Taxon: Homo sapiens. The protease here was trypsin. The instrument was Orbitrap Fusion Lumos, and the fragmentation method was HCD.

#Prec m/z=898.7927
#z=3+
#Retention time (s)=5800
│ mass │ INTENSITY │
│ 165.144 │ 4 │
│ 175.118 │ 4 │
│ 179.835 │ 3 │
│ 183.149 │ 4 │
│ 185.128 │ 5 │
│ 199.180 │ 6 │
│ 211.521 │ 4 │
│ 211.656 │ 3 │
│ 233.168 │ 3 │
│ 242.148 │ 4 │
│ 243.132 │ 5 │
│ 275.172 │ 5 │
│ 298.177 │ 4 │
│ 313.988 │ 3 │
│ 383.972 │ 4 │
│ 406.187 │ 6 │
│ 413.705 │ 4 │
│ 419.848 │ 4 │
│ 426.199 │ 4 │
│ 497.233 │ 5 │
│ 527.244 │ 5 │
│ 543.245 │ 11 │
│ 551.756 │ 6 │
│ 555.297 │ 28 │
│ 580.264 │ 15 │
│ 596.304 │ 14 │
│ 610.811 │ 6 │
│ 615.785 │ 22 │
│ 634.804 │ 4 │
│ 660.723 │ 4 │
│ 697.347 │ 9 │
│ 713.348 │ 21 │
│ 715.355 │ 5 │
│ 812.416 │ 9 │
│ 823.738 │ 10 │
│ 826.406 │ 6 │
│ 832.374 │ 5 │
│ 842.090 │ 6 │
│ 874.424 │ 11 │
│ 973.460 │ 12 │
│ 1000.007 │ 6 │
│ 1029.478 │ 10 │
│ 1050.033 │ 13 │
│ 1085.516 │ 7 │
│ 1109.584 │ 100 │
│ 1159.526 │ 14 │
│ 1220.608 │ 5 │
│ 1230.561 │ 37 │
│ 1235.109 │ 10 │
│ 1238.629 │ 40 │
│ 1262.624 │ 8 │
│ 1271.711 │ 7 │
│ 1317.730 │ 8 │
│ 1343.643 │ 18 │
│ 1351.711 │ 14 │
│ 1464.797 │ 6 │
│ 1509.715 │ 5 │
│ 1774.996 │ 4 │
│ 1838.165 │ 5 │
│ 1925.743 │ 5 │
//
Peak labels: 175.118 = y1 | 406.187 = y3 | 543.245 = y4 | 713.348 = y6 | 812.416 = y7 | 1109.584 = y10 | 555.297 = y10(2+) | 1238.629 = y11 | 1351.711 = y12 | 1464.797 = y13 | 1050.033 = y19(2+) | 1262.624 = y23(2+) | 842.090 = y23(3+) | 497.233 = b4 | 596.304 = b5 | 697.347 = b6 | 973.460 = b8 | 1159.526 = b10 | 1230.561 = b11 | 1343.643 = b12 | 1220.608 = y11-H2O | 610.811 = y11-H2O(2+) | 826.406 = b7-H2O | 185.128 = AL internal | 242.148 = GAL internal | 243.132 = IE internal | 298.177 = PLS internal | 426.199 = PDNV internal | 527.244 = PDNVT internal
Hits:
1. [+57.0215]-LPDNVTFEEGALIEPLSVGIHAC[+57.0215]R - 90%
Elemental formula: C118H188N32O38S | Calculated monoisotopic mass: 2693.3483 Da | Precursor mass error: +3.0 ppm | Share of listed intensity explained: 68% | Protein match: Sorbitol dehydrogenase (SORD, Q00796) | Organism: Homo sapiens | Neutral mass: 2693.356 Da | Order not shown by the fragments: P2-N4, F7-E8, E9-G10, P15-S17, G19-I20, A22-C23